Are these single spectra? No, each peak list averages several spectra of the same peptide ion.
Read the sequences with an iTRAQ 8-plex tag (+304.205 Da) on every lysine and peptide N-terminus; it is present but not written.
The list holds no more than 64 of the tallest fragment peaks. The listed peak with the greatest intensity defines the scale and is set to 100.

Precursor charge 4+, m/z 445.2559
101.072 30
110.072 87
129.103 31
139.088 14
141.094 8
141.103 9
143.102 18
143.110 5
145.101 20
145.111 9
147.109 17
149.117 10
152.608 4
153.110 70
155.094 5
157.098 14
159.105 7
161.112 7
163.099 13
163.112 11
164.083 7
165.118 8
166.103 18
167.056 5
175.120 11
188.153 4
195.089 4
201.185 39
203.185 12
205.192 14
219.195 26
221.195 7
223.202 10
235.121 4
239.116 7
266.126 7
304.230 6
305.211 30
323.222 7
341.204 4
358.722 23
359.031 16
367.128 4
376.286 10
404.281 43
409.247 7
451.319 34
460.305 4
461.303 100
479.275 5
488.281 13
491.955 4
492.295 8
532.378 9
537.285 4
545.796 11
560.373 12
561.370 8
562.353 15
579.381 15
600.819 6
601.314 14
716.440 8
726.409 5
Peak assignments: 101.072 [Imm-Q]; 110.072 [Imm-H]; 129.103 [internal GV-CO]; 157.098 [internal GV]; 239.116 [internal TH]; 266.126 [internal HQ]; 305.211 [intact tag]; 358.722 [y3^2]; 376.286 [a1]; 404.281 [b1]; 409.247 [y4^2]; 451.319 [y1]; 461.303 [b2]; 479.275 [y6-H2O^2]; 488.281 [y6^2]; 532.378 [a3]; 537.285 [y7-NH3^2]; 545.796 [y7^2]; 560.373 [b3]; 561.370 [y2-H2O]; 562.353 [y2-NH3]; 579.381 [y2]; 600.819 [y8-H2O^2]; 601.314 [y8-NH3^2]; 716.440 [y3]
Shortlist:
1. VGVQN(+0.98)GTTHQK (0.99)
Elemental formula: C62[13C]14H128N22[15N]2O24
Cleavages seen: 9 of 10
Protein: Putative ABC transporter arginine-binding protein 2 (artI, P30859)
Organism: Escherichia coli

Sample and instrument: The material is from Escherichia coli. The peptide ions were fragmented by HCD.